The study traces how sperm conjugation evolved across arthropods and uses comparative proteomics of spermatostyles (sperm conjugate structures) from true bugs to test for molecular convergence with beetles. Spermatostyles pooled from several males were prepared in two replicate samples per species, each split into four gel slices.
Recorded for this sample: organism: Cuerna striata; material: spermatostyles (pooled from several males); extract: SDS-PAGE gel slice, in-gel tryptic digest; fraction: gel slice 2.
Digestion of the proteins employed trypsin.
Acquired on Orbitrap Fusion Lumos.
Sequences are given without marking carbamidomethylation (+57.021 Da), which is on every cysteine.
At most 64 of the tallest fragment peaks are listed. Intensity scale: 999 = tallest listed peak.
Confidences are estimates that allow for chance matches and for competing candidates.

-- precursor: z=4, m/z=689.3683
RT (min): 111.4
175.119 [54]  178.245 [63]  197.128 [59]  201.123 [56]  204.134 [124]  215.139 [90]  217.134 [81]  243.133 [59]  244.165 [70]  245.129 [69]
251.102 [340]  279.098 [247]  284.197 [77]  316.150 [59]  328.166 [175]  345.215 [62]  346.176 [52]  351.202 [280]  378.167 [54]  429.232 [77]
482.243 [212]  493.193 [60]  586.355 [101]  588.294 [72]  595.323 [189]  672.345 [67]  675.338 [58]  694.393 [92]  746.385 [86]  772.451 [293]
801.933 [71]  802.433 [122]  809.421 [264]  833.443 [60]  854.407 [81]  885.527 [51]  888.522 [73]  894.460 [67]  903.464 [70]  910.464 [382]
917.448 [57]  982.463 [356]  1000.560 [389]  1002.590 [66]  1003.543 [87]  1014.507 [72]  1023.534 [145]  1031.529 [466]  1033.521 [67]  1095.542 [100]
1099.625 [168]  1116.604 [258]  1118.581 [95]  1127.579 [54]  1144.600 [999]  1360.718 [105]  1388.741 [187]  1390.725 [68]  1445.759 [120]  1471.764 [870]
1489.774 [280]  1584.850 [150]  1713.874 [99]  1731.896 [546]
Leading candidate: KVTEHEIGHLPFTIEITDVLMFGK (confidence 99%)
PTMs: none
Chemical formula: C127H200N30O36S
Monoisotopic mass: 2753.4462 Da
Precursor error: -0.8 ppm
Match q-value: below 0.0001
Observed mass: 2753.444 Da
Residues whose order the peaks leave open: K1-H5, E6-G8, P11-F12, V19-L20, G23-K24
Peaks accounted for: 197.13 -> int TI-H2O; 201.12 -> int VT; 204.13 -> y2; 215.14 -> int TI; 217.13 -> int PF-CO; 243.13 -> int EI; 245.13 -> int PF; 316.15 -> int TDV; 328.17 -> int PFT-H2O; 346.18 -> int PFT; 351.20 -> y3; 429.23 -> int ITDV; 482.24 -> y4; 595.32 -> b5; 694.39 -> y6; 801.93 -> b14++; 802.43 -> b14++ M+1; 809.42 -> y7; 894.46 -> b8; 910.46 -> y8; 1014.51 -> b9-NH3; 1023.53 -> y9; 1031.53 -> b9; 1127.58 -> b10-NH3; 1144.60 -> b10; 1388.74 -> b12; 1471.76 -> b13-H2O; 1489.77 -> b13; 1584.85 -> b14-H2O; 1713.87 -> b15-H2O; 1731.90 -> b15
Probable second peptide in the scan: DYVDISVAVATPK (2+, m/z 689.37): 244.17 -> y2; 279.10 -> b2; 345.22 -> y3; 378.17 -> b3; 493.19 -> b4; 586.36 -> y6; 772.45 -> y8; 1000.56 -> y10; 1033.52 -> b10; 1099.63 -> y11